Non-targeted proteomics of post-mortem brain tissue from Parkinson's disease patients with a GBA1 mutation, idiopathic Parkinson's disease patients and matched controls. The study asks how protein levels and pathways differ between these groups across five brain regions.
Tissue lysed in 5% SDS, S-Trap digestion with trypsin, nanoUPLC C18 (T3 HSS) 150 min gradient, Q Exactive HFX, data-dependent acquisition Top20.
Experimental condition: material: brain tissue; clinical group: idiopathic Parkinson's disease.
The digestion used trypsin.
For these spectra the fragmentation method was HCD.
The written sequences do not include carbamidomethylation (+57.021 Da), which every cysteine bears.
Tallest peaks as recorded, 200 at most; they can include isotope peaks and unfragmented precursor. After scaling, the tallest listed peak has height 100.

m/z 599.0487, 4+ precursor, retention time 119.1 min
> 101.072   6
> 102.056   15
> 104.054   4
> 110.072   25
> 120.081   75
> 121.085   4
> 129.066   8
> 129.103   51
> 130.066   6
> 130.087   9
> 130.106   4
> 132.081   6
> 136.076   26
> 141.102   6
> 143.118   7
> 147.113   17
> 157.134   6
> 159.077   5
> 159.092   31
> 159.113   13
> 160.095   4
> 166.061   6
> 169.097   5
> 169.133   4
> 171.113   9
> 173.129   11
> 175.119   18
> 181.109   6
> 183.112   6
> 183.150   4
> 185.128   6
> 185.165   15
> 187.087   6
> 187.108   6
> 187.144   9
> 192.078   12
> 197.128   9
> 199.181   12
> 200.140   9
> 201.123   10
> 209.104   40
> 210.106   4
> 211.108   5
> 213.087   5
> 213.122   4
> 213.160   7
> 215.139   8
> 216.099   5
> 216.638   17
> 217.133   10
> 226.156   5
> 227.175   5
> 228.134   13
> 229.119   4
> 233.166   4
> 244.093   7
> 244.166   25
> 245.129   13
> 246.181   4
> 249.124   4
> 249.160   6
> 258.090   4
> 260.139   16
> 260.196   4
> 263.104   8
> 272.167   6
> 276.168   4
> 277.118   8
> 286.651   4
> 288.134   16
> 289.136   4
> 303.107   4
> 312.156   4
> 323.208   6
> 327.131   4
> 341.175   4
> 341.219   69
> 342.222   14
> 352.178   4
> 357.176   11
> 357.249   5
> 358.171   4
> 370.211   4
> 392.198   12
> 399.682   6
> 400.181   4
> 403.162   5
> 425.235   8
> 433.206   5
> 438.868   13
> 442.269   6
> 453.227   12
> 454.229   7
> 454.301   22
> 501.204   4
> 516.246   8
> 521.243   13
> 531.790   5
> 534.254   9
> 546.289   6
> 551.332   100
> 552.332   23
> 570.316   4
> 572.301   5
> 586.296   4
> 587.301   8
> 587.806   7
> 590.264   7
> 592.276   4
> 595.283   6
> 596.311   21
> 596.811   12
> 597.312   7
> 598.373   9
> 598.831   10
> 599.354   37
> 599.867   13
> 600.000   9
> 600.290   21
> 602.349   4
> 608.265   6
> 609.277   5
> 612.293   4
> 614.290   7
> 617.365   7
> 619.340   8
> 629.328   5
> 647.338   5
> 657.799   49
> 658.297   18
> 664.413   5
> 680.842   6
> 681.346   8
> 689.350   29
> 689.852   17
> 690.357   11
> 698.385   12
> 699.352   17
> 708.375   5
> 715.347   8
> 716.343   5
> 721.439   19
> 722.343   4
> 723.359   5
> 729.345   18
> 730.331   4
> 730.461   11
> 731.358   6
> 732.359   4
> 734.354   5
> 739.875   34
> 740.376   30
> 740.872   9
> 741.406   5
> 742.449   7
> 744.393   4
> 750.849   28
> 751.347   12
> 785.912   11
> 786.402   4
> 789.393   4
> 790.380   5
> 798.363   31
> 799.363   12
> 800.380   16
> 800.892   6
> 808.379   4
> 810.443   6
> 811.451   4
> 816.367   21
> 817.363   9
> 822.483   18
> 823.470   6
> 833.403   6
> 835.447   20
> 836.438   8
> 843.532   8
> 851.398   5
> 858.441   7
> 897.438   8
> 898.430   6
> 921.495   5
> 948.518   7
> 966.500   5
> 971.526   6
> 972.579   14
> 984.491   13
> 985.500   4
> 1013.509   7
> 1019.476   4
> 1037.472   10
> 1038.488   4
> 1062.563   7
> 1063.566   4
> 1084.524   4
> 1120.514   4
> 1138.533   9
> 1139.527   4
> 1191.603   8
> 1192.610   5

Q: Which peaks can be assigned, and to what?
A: 120.081 imm(F), 341.219 y3, 129.103 y1-H2O, 209.104 b2, 739.875 y12^2, 798.363 b7-H2O, 159.092 imm(W), 740.376 y12^2 isotope, 689.350 y11^2, 244.166 y2, 110.072 imm(H), 816.367 b7, 596.311 y10^2, 835.447 y7, 729.345 b6, 147.113 y1, 689.852 y11^2 isotope, 102.056 imm(E), 342.222 y3 isotope, 521.243 int(PFFE), 698.385 y6, 453.227 b4, 596.811 y10^2 isotope, 799.363 b7-H2O isotope, 392.198 int(PFF), 357.176 int(ENL), 690.357 y11^2 2nd isotope, 817.363 b7 isotope, 130.087 y1-NH3, 740.872 y12^2 2nd isotope, 171.113 y3^2, 425.235 y4-NH3, 897.438 y15^2, 681.346 y11-NH3^2 isotope, 516.246 int(VTWE), 1191.603 y10, 587.301 y10-H2O^2, 587.806 y10-H2O^2 isotope, 1062.563 y9, 597.312 y10^2 2nd isotope, 948.518 y8, 454.229 b4 isotope, 442.269 y4, 181.109 a2, 323.208 y3-H2O, 101.072 imm(Q), 731.358 y12-NH3^2, 680.842 y11-NH3^2, 399.682 b7-H2O^2, 1192.610 y10 isotope, 531.790 y9^2, 226.156 y2-H2O, 213.122 y4-NH3^2, 121.085 imm(F) isotope, 1084.524 y18-NH3^2, 1063.566 y9 isotope, 160.095 imm(W) isotope, 210.106 b2 isotope, 358.171 int(QQT), 130.106 y1-H2O isotope, 400.181 b7-H2O^2 isotope

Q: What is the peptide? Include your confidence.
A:
* AHPFFESVTWENLHQQTPPK (very strong)